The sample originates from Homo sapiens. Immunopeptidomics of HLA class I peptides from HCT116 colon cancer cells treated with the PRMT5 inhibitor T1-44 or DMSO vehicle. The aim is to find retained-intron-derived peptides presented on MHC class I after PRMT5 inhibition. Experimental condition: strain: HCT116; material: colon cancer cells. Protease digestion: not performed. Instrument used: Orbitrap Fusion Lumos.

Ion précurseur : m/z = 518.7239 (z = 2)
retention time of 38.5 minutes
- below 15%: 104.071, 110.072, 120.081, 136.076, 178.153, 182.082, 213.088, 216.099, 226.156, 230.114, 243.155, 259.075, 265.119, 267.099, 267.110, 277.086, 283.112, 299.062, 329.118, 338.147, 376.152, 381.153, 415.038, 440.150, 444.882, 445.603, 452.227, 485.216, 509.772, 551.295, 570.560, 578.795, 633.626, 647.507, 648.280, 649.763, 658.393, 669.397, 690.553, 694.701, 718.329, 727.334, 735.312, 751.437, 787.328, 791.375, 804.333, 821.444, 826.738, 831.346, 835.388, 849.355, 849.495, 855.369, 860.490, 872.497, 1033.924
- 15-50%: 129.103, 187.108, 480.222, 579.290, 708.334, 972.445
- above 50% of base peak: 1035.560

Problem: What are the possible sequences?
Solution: HENVVEM(+15.99)Y
Chance of being right: 0.99

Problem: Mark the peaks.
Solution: 708.334: b6, 579.290: b5, 480.222: b4, 855.369: b7, 136.076: imm. Y, 329.118: y2, 182.082: y1, 110.072: imm. H, 265.119: y2-CH4SO, 267.110: b2, 381.153: b3, 551.295: a5, 452.227: a4, 376.152: internal-VEM(+15.99), 791.375: b7-CH4SO, 835.388: y7-CH4SO, 440.150: y3-H2O